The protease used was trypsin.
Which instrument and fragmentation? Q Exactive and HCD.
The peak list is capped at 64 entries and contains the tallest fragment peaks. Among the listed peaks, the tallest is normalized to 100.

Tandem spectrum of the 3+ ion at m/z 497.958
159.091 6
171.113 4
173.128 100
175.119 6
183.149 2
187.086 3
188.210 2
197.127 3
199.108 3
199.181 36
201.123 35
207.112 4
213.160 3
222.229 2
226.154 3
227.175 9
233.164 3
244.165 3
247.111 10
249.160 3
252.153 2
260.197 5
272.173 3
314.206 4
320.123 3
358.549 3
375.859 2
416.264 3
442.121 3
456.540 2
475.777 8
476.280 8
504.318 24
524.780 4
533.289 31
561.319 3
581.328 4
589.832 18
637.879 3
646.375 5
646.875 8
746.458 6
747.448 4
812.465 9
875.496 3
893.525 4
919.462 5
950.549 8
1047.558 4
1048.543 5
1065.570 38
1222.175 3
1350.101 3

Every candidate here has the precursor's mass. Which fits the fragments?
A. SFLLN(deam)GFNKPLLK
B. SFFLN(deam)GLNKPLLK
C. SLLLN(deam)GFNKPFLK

SLLLN(deam)GFNKPFLK (C). b and y ions matched in the spectrum: 1 for A, 1 for B and 12 for C.

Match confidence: 99%
Annotated peaks: 173.128 -> a2, 1065.570 -> y9, 199.181 -> internal LL-CO, 201.123 -> b2, 533.289 -> y9^2, 504.318 -> y4, 589.832 -> y10^2, 227.175 -> internal LL, 476.280 -> y8^2 M+1, 646.875 -> y11^2 M+1, 475.777 -> y8^2, 950.549 -> y8, 746.458 -> y6, 646.375 -> y11^2, 1048.543 -> y9-NH3, 260.197 -> y2, 524.780 -> y9-NH3^2, 581.328 -> b6-H2O, 893.525 -> y7, 314.206 -> b3, 226.154 -> internal KP, 320.123 -> internal N(deam)GF